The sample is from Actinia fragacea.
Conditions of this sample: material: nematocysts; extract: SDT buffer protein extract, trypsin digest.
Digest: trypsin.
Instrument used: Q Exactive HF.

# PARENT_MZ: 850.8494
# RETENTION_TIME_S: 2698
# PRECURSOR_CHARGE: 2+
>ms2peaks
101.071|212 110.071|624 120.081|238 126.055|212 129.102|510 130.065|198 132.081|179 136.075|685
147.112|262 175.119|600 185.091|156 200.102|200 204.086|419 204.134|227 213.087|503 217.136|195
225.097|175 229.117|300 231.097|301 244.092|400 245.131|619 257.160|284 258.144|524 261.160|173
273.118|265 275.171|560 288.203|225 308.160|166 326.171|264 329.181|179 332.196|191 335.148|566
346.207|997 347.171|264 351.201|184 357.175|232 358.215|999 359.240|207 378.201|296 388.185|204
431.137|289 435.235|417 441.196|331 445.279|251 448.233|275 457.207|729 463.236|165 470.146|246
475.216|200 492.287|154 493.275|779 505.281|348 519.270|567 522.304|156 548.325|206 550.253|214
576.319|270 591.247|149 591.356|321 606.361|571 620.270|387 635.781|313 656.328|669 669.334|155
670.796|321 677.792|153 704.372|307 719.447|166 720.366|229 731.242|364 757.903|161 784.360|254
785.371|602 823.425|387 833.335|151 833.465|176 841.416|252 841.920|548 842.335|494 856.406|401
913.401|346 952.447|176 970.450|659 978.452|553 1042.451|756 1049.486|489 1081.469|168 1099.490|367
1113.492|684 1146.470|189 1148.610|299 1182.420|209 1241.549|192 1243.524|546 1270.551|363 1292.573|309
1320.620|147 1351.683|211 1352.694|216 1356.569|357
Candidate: C[+39.9949]WTGNENAEHAIC[+57.0215]R (likely, 70%)
Precursor neutral mass: 1699.684 Da
Identified fragments: 110.071 = Imm-H, 175.119 = y1, 273.118 = int TGN, 335.148 = y2, 431.137 = b3, 448.233 = y3, 470.146 = b4-H2O, 519.270 = y4, 550.253 = y9^2+, 635.781 = y11^2+, 656.328 = y5, 677.792 = y12-NH3^2+, 731.242 = b6, 785.371 = y6, 842.335 = p-NH3^2+, 856.406 = y7, 952.447 = y8-H2O, 970.450 = y8, 1099.490 = y9, 1182.420 = b10, 1270.551 = y11